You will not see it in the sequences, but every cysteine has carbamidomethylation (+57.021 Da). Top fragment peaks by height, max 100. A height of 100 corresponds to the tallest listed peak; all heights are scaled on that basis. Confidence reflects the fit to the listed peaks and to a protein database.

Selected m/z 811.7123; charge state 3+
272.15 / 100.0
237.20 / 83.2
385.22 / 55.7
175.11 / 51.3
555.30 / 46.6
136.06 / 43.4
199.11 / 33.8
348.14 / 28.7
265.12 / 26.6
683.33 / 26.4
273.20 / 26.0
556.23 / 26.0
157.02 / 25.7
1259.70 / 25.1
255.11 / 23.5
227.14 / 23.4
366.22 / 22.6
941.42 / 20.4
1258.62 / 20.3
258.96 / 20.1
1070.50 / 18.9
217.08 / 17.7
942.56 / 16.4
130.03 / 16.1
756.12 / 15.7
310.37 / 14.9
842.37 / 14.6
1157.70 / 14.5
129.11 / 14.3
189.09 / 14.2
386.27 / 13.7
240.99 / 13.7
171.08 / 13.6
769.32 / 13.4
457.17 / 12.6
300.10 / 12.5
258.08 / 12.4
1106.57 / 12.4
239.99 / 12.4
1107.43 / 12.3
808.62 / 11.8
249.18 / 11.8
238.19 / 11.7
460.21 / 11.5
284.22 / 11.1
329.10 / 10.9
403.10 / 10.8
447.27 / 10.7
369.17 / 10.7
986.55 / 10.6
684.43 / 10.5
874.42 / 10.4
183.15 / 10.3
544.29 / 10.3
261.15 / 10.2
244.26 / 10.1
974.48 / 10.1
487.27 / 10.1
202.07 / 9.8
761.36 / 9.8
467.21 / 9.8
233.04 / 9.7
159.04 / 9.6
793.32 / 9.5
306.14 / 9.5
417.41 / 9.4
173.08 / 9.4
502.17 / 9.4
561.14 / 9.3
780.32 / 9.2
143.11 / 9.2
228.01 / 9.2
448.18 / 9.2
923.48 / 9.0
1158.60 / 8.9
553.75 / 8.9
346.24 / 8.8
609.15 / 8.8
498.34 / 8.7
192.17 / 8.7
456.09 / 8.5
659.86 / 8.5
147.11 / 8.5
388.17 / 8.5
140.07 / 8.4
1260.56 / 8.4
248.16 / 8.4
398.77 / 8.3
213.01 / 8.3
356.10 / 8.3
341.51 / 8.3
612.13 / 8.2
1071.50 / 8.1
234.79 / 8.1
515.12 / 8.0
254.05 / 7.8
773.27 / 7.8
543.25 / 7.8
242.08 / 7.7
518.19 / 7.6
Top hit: TYTMGTGFDTVTSEEEQGIIPR at M+1 (prob. 90%)
PTMs: none
Matched intensity: 40%
Backbone bonds with an ion: 11 of 21
Residues the ladder does not order: T1-Y2, M4-V11, T12-S13
Marked peaks:
175.11 y1
272.15 y2
385.22 y3
498.34 y4
555.30 y5
683.33 y6
941.42 y8
1070.50 y9
1258.62 y11
265.12 b2
366.22 b3
254.05 y2-H2O
255.11 y2-NH3
923.48 y8-H2O
348.14 b3-H2O
237.20 a2
136.06 Y immonium
386.27 y3+i
684.43 y6+i
1071.50 y9+i

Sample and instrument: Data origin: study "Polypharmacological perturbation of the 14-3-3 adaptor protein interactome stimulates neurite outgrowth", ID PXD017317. Taxonomy: Rattus norvegicus. Experimental condition: material: cortical neuron lysate; time: 7 days in vitro; extract: GST-14-3-3 epsilon pull-down. The proteins underwent trypsin digestion. Which instrument? Orbitrap Fusion. Fragments were measured at unit resolution, so match them within 0.5 m/z.